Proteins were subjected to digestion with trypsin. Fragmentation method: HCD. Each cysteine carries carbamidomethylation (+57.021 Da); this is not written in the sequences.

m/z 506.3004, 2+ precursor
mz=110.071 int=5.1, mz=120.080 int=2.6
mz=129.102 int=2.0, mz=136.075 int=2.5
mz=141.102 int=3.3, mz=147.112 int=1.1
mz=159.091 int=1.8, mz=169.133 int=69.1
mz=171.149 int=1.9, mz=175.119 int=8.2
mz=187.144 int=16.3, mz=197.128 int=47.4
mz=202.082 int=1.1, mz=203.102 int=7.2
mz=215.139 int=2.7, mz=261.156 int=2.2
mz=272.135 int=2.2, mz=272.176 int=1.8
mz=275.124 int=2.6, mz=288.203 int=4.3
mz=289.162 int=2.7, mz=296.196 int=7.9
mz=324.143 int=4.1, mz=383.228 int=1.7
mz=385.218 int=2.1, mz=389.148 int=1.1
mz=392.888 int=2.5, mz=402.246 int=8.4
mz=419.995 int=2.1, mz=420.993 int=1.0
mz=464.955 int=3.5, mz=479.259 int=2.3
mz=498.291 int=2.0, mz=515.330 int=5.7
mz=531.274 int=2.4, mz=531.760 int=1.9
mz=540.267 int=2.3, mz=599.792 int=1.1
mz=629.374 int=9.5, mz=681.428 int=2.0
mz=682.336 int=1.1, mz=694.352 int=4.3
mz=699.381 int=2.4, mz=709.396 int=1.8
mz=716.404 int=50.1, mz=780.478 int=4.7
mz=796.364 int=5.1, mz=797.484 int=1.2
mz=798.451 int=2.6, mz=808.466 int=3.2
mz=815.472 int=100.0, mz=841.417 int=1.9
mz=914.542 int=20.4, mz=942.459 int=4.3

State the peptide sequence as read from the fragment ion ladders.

Precursor: m/z 506.3004; charge: 2+; neutral mass: 1010.586 Da.

y ladder (C-terminus first), start = water + proton (19.018):
y1 175.119: +156.101 = R
y2 289.162: +114.043 = N
y3 402.246: +113.084 = L/I
y4 515.330: +113.084 = L/I
y5 629.374: +114.044 = N
y6 716.404: +87.030 = S
y7 815.472: +99.068 = V
y8 914.542: +99.070 = V
Between the last y ion and the whole peptide (MH+): 97.05 = P

The b series is read from the N-terminus and starts from a proton (1.007):
b2 197.128: +196.121 = a gap that may be P + V (this step gives no order)
b3 296.196: +99.068 = V
b4 383.228: +87.032 = S

The matching sequence is PVVSNILNR, which has a calculated mass of 1010.587 Da. The steps do not tell L from I, so the letters chosen there are not shown by the ladders.

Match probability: 0.99
Labelled peaks: 815.47 = y7, 169.13 = a2, 716.40 = y6, 197.13 = b2, 914.54 = y8, 629.37 = y5, 402.25 = y3, 175.12 = y1, 296.20 = b3, 515.33 = y4, 289.16 = y2, 798.45 = y7-NH3, 699.38 = y6-NH3, 479.26 = b5-H2O, 272.14 = y2-NH3, 385.22 = y3-NH3, 383.23 = b4, 202.08 = SN internal